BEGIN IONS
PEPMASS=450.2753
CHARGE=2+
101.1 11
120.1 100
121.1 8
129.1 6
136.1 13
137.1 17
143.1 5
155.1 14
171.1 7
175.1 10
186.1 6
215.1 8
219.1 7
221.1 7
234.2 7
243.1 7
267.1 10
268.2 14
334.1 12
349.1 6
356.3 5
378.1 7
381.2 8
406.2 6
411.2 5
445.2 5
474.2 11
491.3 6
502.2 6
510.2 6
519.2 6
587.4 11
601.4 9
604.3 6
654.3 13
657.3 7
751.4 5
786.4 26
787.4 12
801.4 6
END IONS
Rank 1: IGQGYLIK[Label:13C(6)15N(2)]
Reliability: secure, 99%
Modified residues: a heavy SILAC label on K8
Theoretical neutral mass: 898.5368 Da
Mass error: -0.8 ppm
Share of listed intensity explained: 34%
Bond coverage: 6 of 7
Protein: Large ribosomal subunit protein uL3 (RPL3, P39023)
Protein positions: 287-294
Organism: Homo sapiens
Order not shown by the fragments: G4-Y5
Peak assignments: 136.1 is Y immonium, 137.1 is y1-H2O, 143.1 is a2, 155.1 is y1, 171.1 is b2, 268.2 is y2, 381.2 is y3, 491.3 is a5, 502.2 is b5-NH3, 519.2 is b5, 601.4 is y5, 604.3 is a6, 786.4 is y7, 787.4 is y7 isotope

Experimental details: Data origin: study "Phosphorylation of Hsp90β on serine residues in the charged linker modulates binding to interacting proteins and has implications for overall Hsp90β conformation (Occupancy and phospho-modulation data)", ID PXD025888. Sample from Homo sapiens. Mass spectrometer: Orbitrap Fusion. Fragment tolerance: 0.5 m/z.